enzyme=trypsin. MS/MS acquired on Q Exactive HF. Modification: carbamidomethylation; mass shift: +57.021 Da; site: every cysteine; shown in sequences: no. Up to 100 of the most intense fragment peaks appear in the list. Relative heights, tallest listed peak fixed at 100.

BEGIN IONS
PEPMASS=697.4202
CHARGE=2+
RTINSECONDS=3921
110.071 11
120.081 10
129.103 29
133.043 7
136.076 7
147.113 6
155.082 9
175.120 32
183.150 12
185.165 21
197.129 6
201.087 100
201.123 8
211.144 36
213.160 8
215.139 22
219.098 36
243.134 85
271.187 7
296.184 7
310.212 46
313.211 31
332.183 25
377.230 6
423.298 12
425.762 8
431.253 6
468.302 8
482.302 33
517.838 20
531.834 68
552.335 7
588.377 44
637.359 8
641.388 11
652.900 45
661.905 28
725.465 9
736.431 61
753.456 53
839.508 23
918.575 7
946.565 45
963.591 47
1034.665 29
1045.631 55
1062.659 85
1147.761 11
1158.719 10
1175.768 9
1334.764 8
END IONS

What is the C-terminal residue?
Alanine, i.e. A.

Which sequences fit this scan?
RRPMIVPLVIEA
Reliability: almost certain, 99%

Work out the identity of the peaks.
internal PL-28: 183.15
internal IV-28: 185.17
internal VP: 197.13
y(2)-18: 201.09
internal PL: 211.14
internal IV: 213.16
internal IE-28: 215.14
y(2): 219.10
internal IE: 243.13
b(2)-17: 296.18
internal IVP: 310.21
b(2): 313.21
y(3): 332.18
b(6)^2: 377.23
internal IVPL: 423.30
b(7)^2: 425.76
y(4): 431.25
b(8)^2: 482.30
b(9)^2: 531.83
b(10)^2: 588.38
b(5)-17: 637.36
y(6): 641.39
b(11)^2: 652.90
a(6): 725.47
b(6)-17: 736.43
b(6): 753.46
b(8)-17: 946.57
b(8): 963.59
a(9): 1034.67
b(9)-17: 1045.63
b(9): 1062.66
b(10)-17: 1158.72

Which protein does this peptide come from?
Ribonuclease J (NMQ05_10300, A0ACD4B1R2, Microbacterium maritypicum), residues 547 to 558; number of other genes with the same peptide: 2.

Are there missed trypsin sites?
The missed-cleavage count is 1, with no cut after R1.